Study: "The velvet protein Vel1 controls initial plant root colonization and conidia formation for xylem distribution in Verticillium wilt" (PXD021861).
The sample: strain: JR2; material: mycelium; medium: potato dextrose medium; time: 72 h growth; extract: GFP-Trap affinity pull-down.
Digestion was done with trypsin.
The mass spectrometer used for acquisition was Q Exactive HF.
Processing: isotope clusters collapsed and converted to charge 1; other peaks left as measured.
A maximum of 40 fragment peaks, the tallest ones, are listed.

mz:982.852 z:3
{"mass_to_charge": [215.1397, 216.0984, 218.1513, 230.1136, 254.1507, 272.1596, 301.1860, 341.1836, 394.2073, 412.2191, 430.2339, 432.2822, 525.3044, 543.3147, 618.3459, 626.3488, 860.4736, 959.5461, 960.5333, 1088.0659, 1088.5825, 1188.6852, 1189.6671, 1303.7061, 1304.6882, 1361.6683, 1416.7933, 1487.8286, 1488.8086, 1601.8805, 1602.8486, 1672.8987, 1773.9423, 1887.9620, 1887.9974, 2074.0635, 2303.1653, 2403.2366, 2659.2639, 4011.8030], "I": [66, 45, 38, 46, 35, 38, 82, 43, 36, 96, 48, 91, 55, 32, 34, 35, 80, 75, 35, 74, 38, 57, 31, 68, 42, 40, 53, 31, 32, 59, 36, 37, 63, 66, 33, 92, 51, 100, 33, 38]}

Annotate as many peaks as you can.
  218.1513 y(2) +AK
  432.2822 y(4) +TL
  618.3459 y(6) +AD
  860.4736 y(8) +EL
  959.5461 y(9) +V
  1188.6852 y(11) +TK
  1303.7061 y(12) +D
  1416.7933 y(13) +L
  1487.8286 y(14) +A
  1601.8805 y(15) +N
  1672.8987 y(16) +A
  1773.9423 y(17) +T
  1887.9974 y(18) +N
  2074.0635 y(19) +W
  1088.0659 y(20)^2 +T
  2303.1653 y(21) +Q
  216.0984 b(3) +ASG
  430.2339 b(5) +LT
  543.3147 b(6) +L
  412.2191 b(5)-18
  525.3044 b(6)-18
  626.3488 b(7)-18
  215.1397 internal LT
  230.1136 internal TQ
  254.1507 internal GLT-18
  272.1596 internal GLT

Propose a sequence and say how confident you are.
ASGLTLTQTWNTANALDTKVELADTLAK, secure